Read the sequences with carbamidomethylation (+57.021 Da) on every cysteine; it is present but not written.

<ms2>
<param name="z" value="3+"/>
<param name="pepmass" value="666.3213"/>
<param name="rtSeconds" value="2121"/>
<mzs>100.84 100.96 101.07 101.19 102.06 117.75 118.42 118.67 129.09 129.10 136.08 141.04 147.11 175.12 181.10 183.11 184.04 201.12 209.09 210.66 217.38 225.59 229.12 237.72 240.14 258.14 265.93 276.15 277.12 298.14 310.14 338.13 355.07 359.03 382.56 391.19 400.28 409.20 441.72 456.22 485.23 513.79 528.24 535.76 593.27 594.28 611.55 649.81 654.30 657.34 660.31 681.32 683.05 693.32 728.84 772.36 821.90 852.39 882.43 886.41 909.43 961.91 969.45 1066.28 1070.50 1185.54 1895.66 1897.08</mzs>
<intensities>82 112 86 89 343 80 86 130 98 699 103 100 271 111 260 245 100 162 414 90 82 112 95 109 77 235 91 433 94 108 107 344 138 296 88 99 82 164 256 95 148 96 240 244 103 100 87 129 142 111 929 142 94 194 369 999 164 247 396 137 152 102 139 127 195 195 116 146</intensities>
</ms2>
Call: QPEVSASLDTSPEKHDEK
Confidence in the match: very strong, 99%
Also possible: n/a
Mods: none
Precursor error: +1.8 ppm
Intensity explained: 68%
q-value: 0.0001
Protein match: Uncharacterized protein (MARPO_0081s0068, A0A2R6WKH0)
Neutral mass: 1995.942 Da
Fragment matches:
101.07 → a1
102.06 → immonium E
129.10 → y1-18
147.11 → y1
183.11 → internal SL-18
201.12 → internal SL
209.09 → b2-17
229.12 → internal EV
258.14 → y2-18
276.15 → y2
338.13 → b3-17
391.19 → y3
441.72 → y7^2
485.23 → y8^2
528.24 → y4
535.76 → y9^2
593.27 → y10^2
594.28 → b6-18
649.81 → y11^2
660.31 → prec-18^3
681.32 → b7-18
693.32 → y12^2
728.84 → y13^2
772.36 → y14^2
821.90 → y15^2
852.39 → b16-18^2
882.43 → y7
886.41 → y16^2
909.43 → b9-18
969.45 → y8
1070.50 → y9
1185.54 → y10

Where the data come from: Taxonomy: Marchantia polymorpha. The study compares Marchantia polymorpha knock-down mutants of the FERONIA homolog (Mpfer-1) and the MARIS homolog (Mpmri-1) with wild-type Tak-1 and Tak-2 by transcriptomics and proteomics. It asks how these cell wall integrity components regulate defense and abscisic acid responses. Peptides were generated by digestion with trypsin. MS/MS on Q Exactive Plus, fragmentation by HCD.